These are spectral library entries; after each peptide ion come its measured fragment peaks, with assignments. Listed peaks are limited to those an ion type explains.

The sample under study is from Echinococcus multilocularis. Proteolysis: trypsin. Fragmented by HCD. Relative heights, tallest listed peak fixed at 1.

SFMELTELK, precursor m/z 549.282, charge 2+
84.05  0.046 [imm E-H2O]
84.08  0.140 [imm K-NH3]
86.10  0.543 [imm L/I]
102.06  0.056 [imm E]
104.05  0.166 [imm M]
120.08  0.424 [imm F]
129.10  0.205 [y1-H2O]
130.09  0.085 [y1-NH3]
147.11  0.143 [y1]
187.14  0.056 [int LT-CO]
197.13  0.031 [int LT-H2O]
207.11  1.000 [a2]
215.14  0.055 [int LT]
231.10  0.048 [int TE]
233.10  0.046 [int ME-CO]
235.11  0.192 [b2]
243.13  0.029 [int EL]
260.20  0.119 [y2]
261.09  0.106 [int ME]
326.17  0.065 [int ELT-H2O]
344.18  0.054 [int ELT]
371.23  0.050 [y3-H2O]
374.17  0.033 [int MEL]
389.24  0.032 [y3]
490.29  0.085 [y4]
603.37  0.094 [y5]
714.40  0.033 [y6-H2O]
732.41  0.120 [y6]
863.45  0.127 [y7]
Probability correct: 0.99

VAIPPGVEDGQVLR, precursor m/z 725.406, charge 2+
101.07  0.035 [imm Q]
143.12  0.063 [a2]
155.08  0.078 [int PG]
171.11  0.173 [b2]
175.12  0.155 [y1]
201.12  0.032 [int VE-CO]
229.12  0.039 [int VE]
254.15  0.044 [int PGV]
284.20  0.031 [b3]
498.22  0.025 [int PGVED]
535.28  0.362 [y10^2+]
572.35  0.160 [y5]
583.81  1.000 [y11^2+]
595.27  0.035 [int PPGVED]
687.38  0.069 [y6]
816.42  0.105 [y7]
915.48  0.042 [y8]
972.51  0.141 [y9]
1069.57  0.229 [y10]
1148.61  0.032 [y11-H2O]
1166.62  0.176 [y11]
Probability correct: 0.99